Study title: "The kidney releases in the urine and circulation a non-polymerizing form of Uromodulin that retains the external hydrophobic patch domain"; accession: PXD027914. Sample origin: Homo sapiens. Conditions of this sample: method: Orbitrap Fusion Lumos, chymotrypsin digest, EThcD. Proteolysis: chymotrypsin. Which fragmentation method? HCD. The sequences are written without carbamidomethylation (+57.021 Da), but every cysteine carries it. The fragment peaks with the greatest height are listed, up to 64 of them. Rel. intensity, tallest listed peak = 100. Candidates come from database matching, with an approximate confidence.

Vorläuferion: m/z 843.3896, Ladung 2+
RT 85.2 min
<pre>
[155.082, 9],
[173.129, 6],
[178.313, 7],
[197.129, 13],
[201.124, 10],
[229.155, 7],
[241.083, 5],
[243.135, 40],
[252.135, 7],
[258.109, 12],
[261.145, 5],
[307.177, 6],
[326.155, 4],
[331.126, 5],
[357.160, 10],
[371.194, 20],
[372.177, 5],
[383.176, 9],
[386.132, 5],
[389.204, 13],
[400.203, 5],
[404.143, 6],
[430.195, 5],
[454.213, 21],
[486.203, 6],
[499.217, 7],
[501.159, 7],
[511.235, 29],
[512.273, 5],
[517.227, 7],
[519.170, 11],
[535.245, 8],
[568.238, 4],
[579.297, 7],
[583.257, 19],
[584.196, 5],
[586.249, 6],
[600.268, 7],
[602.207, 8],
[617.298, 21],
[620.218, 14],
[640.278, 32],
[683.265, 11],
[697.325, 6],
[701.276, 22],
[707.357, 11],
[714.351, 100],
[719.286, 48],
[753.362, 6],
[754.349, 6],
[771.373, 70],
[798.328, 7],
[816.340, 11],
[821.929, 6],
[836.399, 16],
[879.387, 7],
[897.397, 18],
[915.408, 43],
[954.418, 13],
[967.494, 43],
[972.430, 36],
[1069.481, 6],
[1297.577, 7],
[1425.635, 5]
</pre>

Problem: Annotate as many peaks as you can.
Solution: {"y2": 261.15, "y3": 389.20, "y5": 617.30, "y6": 714.35, "y7": 771.37, "y9": 967.49, "b2": 201.12, "b5": 430.20, "b6": 517.23, "b8": 719.29, "b9": 816.34, "b10": 915.41, "b11": 972.43, "b12": 1069.48, "b14": 1297.58, "b15": 1425.64, "y2-H2O": 243.14, "y3-H2O": 371.19, "y3-NH3": 372.18, "y5-NH3": 600.27, "y6-NH3": 697.33, "y7-H2O": 753.36, "y7-NH3": 754.35, "b6-H2O": 499.22, "b7-H2O": 586.25, "b8-H2O": 701.28, "b9-H2O": 798.33, "b10-H2O": 897.40, "b11-H2O": 954.42, "a2": 173.13, "GP internal": 155.08, "PV internal": 197.13, "GPP internal": 252.14, "QE internal": 258.11, "PPM internal": 326.16, "TDGG internal": 331.13, "PMQ internal": 357.16, "GPPM internal": 383.18, "PPMQ internal": 454.21, "PMQE internal": 486.20, "PVGPPM internal": 579.30, "PPMQE internal": 583.26}

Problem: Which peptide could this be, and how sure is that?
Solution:
#1 VTDGGSSDPVGPPMQEL, 99%

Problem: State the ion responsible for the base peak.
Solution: That's y6 at m/z 714.351, in other words the last 6 residues (PPMQEL), charge 1+.

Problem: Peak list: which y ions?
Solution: y2, y3, y5, y6, y7 and y9.